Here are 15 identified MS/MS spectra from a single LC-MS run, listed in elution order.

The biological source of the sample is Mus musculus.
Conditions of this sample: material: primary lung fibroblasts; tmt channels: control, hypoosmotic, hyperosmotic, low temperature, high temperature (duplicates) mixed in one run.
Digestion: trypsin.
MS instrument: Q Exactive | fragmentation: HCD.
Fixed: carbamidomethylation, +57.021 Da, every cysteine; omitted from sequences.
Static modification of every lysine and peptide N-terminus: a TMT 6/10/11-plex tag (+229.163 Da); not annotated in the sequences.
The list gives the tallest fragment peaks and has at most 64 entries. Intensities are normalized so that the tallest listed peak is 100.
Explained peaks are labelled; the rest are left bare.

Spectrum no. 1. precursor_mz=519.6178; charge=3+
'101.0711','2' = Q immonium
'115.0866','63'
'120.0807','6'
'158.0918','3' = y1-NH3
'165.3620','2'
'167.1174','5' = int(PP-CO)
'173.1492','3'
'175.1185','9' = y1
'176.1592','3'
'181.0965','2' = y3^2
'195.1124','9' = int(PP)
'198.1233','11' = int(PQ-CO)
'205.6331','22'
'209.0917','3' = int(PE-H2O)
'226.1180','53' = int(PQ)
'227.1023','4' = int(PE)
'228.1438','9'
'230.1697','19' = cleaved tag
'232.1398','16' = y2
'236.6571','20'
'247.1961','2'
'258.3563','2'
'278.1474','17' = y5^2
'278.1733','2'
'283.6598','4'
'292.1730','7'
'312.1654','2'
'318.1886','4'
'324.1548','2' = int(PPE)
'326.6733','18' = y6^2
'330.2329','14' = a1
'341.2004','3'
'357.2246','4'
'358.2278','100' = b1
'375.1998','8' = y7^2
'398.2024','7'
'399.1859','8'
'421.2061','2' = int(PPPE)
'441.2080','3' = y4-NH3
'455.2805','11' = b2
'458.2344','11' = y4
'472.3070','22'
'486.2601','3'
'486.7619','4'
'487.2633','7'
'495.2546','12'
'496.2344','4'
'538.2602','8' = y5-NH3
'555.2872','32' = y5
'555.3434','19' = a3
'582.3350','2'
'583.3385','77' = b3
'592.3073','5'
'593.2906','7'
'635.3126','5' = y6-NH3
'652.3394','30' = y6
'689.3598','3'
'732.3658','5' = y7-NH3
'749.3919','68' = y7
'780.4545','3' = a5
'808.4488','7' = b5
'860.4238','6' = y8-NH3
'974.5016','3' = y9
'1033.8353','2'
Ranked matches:
- QPQPQPPPPEGR | 99%
Precursor error: +0.4 ppm
Share of listed intensity explained: 71%
Residues whose order the peaks leave open: P4-Q5

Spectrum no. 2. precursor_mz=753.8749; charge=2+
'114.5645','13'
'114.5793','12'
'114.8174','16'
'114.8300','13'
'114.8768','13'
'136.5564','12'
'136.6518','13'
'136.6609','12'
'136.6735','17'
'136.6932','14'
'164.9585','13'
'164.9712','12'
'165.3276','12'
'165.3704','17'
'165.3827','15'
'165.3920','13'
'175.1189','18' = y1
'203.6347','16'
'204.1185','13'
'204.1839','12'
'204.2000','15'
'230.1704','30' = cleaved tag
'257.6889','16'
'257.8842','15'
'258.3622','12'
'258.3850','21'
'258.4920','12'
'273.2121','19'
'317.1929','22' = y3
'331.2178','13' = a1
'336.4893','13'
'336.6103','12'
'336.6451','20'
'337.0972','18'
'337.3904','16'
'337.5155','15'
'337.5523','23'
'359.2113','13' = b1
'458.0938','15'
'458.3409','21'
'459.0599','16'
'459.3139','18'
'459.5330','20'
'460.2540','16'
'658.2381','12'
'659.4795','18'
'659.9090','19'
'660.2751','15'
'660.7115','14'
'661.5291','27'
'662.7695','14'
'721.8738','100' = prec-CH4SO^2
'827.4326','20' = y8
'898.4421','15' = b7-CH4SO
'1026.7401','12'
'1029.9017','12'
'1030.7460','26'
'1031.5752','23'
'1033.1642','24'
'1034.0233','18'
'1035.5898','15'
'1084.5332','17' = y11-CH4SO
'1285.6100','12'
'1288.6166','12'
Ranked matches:
- ESM(ox)SPANVEAAR | 90%
Precursor error: +0.4 ppm
Share of listed intensity explained: 22%
Residues whose order the peaks leave open: S2-S4, P5-E9

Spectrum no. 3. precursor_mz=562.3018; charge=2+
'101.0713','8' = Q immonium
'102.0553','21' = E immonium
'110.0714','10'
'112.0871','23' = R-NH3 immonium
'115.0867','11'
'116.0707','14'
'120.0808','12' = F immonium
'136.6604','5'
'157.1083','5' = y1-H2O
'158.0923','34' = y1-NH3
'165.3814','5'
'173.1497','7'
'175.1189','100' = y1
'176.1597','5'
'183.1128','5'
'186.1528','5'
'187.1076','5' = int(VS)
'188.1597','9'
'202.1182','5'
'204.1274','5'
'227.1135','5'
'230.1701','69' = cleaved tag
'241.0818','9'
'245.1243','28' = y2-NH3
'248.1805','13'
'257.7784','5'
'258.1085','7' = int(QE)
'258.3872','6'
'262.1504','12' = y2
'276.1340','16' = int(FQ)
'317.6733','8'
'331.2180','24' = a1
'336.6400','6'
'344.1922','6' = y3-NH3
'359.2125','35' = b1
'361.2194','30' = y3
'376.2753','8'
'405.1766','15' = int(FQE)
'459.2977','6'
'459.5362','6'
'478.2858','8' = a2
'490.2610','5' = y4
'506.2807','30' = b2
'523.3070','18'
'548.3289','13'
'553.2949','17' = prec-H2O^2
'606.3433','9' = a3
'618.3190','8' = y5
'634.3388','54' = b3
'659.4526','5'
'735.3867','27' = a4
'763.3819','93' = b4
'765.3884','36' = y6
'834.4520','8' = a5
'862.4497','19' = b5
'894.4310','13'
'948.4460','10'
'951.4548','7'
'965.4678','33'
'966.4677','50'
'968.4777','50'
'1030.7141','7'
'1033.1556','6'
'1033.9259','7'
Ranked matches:
- EFQEVSR | 99%
Precursor error: +1.6 ppm
Share of listed intensity explained: 67%
Residues whose order the peaks leave open: none

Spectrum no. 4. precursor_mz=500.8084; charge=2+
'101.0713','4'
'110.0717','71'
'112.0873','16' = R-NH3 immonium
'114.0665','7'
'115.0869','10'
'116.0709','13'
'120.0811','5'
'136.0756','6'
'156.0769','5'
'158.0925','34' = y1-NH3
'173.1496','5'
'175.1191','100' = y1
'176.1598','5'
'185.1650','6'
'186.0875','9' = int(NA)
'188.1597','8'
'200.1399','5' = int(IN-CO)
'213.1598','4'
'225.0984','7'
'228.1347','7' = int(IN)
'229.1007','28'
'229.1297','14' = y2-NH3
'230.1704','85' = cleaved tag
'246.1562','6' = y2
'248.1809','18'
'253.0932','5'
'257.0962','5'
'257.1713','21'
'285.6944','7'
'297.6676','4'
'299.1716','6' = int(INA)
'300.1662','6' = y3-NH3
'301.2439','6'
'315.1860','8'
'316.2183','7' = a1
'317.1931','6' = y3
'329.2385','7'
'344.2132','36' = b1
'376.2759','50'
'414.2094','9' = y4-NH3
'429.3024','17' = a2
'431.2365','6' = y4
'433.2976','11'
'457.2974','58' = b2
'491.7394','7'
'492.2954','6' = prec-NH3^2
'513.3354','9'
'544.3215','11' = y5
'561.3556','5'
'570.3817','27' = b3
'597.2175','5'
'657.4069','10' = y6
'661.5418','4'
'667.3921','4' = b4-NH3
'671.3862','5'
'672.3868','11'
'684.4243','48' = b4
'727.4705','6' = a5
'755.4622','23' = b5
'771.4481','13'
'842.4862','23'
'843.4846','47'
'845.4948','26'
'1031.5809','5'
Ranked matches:
- NIINAAR | 99%
Precursor error: -0.6 ppm
Share of listed intensity explained: 54%
Residues whose order the peaks leave open: none

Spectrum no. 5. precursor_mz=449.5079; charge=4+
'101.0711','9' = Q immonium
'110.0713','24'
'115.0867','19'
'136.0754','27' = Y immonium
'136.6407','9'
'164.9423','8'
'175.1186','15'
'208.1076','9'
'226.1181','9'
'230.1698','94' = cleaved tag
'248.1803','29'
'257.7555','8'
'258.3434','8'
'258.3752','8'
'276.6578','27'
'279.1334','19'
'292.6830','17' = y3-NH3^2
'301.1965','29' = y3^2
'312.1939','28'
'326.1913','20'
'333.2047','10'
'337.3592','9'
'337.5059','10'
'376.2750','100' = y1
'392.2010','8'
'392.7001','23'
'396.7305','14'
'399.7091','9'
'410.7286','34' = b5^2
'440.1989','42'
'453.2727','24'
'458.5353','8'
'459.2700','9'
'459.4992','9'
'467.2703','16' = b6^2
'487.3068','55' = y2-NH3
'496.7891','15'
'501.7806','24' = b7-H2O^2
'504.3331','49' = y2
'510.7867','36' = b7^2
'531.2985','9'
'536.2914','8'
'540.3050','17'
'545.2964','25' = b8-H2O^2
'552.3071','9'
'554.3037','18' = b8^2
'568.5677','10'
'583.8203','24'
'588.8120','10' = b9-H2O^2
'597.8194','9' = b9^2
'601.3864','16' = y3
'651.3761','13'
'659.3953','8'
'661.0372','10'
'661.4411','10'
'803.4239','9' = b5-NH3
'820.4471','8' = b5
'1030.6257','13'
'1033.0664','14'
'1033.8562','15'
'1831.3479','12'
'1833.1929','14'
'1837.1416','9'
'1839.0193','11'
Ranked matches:
- RYPSSISSSPQK | 99%
Precursor error: -0.9 ppm
Share of listed intensity explained: 48%
Residues whose order the peaks leave open: R1-S5

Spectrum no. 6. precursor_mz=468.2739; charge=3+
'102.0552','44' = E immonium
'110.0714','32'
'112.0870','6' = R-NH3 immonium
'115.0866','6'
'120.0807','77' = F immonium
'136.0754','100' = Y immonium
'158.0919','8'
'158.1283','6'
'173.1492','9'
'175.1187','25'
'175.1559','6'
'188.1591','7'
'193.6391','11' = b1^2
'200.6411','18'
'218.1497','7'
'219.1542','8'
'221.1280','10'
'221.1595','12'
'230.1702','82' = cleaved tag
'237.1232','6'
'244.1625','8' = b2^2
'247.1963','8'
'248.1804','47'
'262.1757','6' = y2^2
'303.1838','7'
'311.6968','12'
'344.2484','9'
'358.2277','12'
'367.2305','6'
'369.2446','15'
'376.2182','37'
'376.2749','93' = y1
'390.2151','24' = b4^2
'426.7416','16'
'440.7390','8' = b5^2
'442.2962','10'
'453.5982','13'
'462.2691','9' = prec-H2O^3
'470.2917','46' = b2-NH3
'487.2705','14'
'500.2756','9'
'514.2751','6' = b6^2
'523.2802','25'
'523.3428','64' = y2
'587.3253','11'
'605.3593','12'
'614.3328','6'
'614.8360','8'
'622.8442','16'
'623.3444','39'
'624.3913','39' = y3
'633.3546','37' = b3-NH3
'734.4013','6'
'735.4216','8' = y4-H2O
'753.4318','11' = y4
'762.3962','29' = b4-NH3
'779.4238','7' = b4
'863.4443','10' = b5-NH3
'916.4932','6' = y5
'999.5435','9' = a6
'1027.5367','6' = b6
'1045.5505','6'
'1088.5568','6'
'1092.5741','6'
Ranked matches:
- RTYETFK | 99%
Precursor error: -1.7 ppm
Share of listed intensity explained: 59%
Residues whose order the peaks leave open: none

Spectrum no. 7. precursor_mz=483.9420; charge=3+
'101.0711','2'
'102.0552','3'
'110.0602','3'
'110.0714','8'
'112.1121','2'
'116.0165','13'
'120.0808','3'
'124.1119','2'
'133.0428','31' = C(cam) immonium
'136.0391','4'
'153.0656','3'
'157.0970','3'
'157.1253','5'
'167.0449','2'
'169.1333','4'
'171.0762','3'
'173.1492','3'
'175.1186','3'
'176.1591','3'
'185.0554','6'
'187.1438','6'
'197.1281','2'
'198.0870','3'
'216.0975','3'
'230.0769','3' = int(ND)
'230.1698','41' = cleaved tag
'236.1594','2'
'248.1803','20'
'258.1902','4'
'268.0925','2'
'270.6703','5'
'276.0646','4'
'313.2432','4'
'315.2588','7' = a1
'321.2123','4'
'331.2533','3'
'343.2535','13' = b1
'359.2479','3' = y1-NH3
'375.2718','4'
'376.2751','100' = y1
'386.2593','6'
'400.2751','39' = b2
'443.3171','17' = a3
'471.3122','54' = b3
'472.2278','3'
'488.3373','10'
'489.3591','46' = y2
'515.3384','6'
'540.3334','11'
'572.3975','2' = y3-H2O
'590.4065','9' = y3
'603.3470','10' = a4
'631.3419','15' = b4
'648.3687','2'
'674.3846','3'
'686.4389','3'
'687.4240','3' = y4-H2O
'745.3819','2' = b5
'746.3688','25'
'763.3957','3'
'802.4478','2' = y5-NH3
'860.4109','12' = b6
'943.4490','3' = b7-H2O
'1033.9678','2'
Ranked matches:
- LGACNDTLK | 99%
Precursor error: -1.5 ppm
Share of listed intensity explained: 66%
Residues whose order the peaks leave open: none

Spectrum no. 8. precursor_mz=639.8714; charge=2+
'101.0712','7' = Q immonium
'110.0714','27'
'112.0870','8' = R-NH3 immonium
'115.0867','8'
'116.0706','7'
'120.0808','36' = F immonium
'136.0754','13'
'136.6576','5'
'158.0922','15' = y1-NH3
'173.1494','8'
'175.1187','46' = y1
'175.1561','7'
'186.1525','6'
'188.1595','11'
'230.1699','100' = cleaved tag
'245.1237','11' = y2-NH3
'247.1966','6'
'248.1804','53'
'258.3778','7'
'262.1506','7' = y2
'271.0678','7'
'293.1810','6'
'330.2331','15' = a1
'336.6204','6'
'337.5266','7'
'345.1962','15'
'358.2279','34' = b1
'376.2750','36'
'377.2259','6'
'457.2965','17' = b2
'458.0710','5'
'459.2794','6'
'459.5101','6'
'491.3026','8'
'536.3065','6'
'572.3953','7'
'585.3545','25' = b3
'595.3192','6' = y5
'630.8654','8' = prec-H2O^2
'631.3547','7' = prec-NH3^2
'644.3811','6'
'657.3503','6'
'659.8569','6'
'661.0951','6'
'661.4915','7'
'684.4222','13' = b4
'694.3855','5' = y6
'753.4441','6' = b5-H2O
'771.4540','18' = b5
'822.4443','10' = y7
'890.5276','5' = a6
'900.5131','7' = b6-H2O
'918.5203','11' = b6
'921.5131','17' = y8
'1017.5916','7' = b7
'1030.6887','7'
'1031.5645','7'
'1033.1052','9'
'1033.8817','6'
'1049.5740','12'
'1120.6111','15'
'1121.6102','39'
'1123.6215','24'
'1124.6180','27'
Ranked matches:
- QVQVSFVSR | 99%
Precursor error: -1.0 ppm
Share of listed intensity explained: 49%
Residues whose order the peaks leave open: none

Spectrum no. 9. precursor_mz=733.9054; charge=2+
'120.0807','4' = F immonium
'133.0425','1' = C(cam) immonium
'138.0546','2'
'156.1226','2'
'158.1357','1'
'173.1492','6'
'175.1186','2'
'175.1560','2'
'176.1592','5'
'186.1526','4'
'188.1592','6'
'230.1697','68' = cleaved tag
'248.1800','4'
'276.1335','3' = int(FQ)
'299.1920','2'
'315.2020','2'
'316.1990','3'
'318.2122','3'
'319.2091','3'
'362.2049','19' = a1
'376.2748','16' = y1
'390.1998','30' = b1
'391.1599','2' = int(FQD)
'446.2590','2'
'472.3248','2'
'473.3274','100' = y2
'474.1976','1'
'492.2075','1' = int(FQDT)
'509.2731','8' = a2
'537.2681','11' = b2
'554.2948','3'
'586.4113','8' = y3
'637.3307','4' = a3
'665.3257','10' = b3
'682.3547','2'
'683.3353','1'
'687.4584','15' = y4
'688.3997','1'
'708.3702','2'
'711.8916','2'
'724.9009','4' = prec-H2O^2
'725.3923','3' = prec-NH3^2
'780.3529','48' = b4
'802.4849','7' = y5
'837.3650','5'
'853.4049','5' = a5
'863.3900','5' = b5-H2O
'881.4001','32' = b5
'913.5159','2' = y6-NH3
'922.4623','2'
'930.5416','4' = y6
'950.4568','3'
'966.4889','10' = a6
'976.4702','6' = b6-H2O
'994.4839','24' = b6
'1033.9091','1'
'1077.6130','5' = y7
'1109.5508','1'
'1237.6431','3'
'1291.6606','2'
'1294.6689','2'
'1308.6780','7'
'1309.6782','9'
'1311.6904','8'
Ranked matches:
- CFQDTLPK | 99%
Precursor error: -2.9 ppm
Share of listed intensity explained: 81%
Residues whose order the peaks leave open: none

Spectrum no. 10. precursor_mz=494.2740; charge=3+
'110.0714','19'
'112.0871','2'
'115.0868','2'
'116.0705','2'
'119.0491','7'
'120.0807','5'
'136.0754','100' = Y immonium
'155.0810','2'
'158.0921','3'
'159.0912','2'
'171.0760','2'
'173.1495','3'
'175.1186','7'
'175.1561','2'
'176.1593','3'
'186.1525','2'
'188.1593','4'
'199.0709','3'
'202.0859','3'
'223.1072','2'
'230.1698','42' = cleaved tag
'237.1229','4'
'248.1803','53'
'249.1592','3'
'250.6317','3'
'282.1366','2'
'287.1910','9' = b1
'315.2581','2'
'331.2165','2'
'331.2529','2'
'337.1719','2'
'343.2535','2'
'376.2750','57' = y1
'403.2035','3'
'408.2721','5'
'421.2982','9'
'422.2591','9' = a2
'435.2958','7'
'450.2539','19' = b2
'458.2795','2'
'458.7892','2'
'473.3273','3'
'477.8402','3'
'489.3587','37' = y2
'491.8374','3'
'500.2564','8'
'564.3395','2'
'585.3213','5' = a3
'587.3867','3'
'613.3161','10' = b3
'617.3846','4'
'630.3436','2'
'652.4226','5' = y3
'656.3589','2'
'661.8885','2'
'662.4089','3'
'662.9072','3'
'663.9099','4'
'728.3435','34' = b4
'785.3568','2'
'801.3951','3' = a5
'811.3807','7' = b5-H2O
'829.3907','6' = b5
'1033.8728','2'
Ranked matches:
- GYYDTYLK | 99%
Precursor error: -0.9 ppm
Share of listed intensity explained: 61%
Residues whose order the peaks leave open: none

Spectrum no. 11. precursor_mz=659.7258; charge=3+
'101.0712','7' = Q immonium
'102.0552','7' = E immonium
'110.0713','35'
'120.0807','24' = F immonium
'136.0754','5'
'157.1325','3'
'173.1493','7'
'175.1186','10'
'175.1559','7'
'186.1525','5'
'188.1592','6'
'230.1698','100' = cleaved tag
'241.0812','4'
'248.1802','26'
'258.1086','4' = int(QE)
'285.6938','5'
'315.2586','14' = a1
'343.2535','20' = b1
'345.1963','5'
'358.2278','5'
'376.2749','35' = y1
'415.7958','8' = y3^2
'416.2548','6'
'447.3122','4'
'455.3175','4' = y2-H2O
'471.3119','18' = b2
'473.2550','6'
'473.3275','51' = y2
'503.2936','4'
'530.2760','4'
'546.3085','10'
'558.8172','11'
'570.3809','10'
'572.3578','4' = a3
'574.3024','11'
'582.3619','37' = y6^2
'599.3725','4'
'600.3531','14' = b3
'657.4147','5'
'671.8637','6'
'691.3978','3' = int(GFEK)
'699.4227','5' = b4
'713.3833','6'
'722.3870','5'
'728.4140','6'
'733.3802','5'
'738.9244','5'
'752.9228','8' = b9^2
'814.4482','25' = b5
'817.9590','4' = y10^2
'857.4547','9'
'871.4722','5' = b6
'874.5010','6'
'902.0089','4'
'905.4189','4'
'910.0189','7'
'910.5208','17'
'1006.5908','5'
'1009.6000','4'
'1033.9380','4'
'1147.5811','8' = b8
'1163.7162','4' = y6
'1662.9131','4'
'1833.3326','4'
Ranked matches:
- LQEVDGFEKPK | 99%
Precursor error: +0.2 ppm
Share of listed intensity explained: 58%
Residues whose order the peaks leave open: F7-E8

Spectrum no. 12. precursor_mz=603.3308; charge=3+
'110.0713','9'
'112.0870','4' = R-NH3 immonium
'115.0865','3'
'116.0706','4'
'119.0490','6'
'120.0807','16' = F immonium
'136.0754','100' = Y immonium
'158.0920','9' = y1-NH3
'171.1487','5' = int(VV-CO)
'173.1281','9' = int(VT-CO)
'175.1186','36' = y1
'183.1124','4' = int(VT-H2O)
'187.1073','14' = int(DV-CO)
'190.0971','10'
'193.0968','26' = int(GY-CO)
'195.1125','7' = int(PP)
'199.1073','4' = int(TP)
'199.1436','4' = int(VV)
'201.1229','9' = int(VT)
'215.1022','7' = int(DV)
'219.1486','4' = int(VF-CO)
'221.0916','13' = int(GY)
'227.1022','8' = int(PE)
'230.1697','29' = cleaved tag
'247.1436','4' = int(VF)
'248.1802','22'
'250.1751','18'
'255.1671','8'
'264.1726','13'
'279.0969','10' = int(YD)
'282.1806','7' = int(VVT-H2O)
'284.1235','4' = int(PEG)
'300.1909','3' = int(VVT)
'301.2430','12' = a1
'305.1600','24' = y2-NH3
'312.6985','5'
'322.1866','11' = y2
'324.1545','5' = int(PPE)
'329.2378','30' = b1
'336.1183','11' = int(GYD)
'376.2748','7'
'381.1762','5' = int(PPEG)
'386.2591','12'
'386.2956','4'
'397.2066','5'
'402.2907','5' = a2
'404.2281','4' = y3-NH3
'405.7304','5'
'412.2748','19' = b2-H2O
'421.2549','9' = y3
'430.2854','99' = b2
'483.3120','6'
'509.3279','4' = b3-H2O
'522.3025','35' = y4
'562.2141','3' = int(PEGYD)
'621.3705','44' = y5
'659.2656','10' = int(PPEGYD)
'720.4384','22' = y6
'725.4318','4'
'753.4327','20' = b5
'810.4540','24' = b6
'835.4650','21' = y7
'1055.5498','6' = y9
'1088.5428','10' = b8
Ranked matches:
- VTPPEGYDVVTVFR | 99%
Precursor error: -0.7 ppm
Share of listed intensity explained: 85%
Residues whose order the peaks leave open: P3-E5

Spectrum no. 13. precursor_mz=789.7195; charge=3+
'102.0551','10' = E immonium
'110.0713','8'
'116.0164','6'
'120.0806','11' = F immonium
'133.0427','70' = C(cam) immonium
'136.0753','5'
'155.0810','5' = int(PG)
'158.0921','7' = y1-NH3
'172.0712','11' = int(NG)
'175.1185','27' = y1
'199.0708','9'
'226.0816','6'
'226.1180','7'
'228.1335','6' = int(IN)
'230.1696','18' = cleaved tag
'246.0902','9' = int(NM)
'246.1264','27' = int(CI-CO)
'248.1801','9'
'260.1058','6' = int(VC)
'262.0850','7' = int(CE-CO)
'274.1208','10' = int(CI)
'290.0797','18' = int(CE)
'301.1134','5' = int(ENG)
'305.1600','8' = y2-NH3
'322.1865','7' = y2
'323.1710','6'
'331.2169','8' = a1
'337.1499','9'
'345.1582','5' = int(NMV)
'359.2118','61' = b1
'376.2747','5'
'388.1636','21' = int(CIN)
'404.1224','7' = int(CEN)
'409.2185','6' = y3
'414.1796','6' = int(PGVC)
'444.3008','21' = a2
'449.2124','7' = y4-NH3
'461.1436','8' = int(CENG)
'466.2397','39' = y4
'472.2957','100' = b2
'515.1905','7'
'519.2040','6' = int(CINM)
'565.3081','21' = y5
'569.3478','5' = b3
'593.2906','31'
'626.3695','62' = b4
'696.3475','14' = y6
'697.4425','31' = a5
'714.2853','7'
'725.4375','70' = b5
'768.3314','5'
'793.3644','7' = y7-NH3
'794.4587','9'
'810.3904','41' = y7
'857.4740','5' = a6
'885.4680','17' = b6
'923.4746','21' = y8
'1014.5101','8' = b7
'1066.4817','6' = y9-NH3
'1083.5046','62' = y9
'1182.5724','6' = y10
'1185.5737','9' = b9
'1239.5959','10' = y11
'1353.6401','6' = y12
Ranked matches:
- EIPGVCENGVCINMVGSFR | 99%
Precursor error: -0.7 ppm
Share of listed intensity explained: 88%
Residues whose order the peaks leave open: none

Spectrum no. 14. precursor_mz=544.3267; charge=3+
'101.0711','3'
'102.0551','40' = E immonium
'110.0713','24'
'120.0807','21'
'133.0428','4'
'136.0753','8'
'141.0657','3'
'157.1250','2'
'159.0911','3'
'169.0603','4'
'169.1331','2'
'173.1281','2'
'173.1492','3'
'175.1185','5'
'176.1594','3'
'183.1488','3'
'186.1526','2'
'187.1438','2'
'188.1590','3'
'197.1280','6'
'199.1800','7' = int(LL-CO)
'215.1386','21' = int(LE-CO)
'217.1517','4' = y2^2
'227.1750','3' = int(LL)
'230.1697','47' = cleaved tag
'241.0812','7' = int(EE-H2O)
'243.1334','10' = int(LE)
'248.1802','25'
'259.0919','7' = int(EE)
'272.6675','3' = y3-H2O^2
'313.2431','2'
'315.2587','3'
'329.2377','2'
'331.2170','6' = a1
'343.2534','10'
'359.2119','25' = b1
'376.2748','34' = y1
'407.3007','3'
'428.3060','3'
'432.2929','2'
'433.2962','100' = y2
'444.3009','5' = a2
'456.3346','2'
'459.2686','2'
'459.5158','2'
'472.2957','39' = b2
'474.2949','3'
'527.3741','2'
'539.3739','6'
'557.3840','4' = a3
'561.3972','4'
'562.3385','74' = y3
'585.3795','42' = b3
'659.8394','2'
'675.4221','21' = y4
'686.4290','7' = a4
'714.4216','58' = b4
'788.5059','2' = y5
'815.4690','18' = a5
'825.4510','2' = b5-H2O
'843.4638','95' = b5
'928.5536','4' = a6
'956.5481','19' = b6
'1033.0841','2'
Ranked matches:
- ELLEELLEGK | 99%
Precursor error: -0.7 ppm
Share of listed intensity explained: 80%
Residues whose order the peaks leave open: none

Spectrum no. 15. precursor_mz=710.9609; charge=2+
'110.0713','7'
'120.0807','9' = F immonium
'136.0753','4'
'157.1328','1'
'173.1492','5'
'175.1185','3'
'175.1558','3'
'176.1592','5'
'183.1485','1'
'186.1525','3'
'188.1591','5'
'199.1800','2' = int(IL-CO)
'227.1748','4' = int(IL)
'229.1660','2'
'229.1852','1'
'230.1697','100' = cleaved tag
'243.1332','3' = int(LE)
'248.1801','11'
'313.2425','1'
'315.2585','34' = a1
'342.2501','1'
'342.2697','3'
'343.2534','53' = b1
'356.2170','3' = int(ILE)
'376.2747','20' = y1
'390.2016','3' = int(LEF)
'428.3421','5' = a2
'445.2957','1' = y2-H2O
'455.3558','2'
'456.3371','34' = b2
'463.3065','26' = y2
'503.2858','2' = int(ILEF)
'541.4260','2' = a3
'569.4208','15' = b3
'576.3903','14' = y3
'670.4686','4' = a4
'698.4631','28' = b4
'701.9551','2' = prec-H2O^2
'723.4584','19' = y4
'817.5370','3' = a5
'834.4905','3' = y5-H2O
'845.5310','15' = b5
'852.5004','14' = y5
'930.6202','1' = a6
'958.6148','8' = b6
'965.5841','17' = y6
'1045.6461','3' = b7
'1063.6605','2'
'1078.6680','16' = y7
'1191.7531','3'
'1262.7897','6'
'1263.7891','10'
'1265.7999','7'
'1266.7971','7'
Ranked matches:
- IILEFLSK | 99%
Precursor error: -2.4 ppm
Share of listed intensity explained: 83%
Residues whose order the peaks leave open: none